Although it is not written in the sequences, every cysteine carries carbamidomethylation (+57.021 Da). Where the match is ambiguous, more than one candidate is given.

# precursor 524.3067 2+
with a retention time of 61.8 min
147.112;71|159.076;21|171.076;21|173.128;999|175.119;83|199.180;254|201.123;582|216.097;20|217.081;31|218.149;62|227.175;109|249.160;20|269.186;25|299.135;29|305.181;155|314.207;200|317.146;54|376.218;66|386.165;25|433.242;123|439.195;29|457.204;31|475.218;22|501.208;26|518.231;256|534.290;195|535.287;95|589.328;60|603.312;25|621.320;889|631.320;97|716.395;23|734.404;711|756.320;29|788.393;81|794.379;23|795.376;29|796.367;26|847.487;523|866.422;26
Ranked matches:
1. SIIISTGASAK (0.99)
Mods: none
Matched intensity: 83%
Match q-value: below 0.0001
Neutral mass: 1046.599 Da
Order not shown by the fragments: S1-I2
Annotation: {"y1": 147.112, "y2": 218.149, "y3": 305.181, "y4": 376.218, "y5": 433.242, "y6": 534.290, "y7": 621.320, "y8": 734.404, "y9": 847.487, "b2": 201.123, "b3": 314.207, "y7-H2O": 603.312, "y8-H2O": 716.395, "a2": 173.128, "int. TG": 159.076, "int. II-CO": 199.180, "int. GAS": 216.097, "int. II": 227.175, "int. STGA": 317.146}

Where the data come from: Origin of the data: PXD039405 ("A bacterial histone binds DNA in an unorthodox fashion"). The sample: organism: Bdellovibrio bacteriovorus; material: cells; extract: whole cell extract; method: Q Exactive, HCD, 120 min gradient. Cleavage enzyme: trypsin. The peptide ions were fragmented by HCD.